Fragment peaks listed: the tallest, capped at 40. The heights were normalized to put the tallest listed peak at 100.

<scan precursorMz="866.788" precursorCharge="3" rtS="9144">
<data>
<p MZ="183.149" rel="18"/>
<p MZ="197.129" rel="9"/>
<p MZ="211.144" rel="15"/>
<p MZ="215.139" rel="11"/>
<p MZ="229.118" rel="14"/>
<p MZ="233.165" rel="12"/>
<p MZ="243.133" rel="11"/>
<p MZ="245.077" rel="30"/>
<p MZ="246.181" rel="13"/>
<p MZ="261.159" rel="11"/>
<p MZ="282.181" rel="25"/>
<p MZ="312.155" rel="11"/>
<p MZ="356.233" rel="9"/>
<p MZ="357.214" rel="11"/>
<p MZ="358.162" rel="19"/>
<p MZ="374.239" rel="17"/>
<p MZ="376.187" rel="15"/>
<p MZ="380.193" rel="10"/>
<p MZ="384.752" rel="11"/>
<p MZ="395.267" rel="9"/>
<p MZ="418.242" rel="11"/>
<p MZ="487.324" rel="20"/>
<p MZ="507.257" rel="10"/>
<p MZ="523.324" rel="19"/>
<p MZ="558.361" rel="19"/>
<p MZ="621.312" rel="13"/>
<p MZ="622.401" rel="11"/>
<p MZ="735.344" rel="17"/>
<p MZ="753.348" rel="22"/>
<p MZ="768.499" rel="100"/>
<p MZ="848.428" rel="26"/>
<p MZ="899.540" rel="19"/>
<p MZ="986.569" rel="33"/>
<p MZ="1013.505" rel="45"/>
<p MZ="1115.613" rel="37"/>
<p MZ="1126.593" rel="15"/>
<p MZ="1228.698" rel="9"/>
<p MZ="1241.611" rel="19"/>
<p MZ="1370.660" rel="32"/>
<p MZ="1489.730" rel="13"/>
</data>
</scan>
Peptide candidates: {"LEHASGGTLFLDEIESMPLALQVK": "99%"}
Mods: none
Molecular formula: C116H188N28O37S
Monoisotopic mass: 2597.3411 Da
Matched intensity: 92%
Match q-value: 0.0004
From protein: Response regulator of C4-dicarboxylate transportsystem (dctD, Q1LRW0)
Protein positions: 236-259
Neutral mass: 2597.342 Da
Matched peaks: y7 768.499, b10 1013.505, y10 1115.613, y9 986.569, b13 1370.660, int. DE 245.077, b9-H2O 848.428, int. PLA 282.181, b8 753.348, y4 487.324, b12 1241.611, y5 558.361, y8 899.540, int. PLALQ 523.324, int. LDE 358.162, int. PL-CO 183.149, y3 374.239, b8-H2O 735.344, int. PL 211.144, int. FLD 376.187, b11 1126.593, int. LD 229.118, b12^2+ 621.312, y2 246.181, int. LF-CO 233.165, a2 215.139, y7^2+ 384.752, y3-NH3 357.214, int. LF 261.159, b2 243.133, b3 380.193, b10^2+ 507.257, y11 1228.698, int. PLAL 395.267

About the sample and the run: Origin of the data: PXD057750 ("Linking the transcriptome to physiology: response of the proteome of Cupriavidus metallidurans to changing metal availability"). Species of origin: Cupriavidus metallidurans CH34. Conditions of this sample: medium: Tris-buffered mineral salt medium with sodium gluconate. The proteins were cleaved with trypsin. Instrument used: Orbitrap Exploris 480. Fragmentation used: HCD.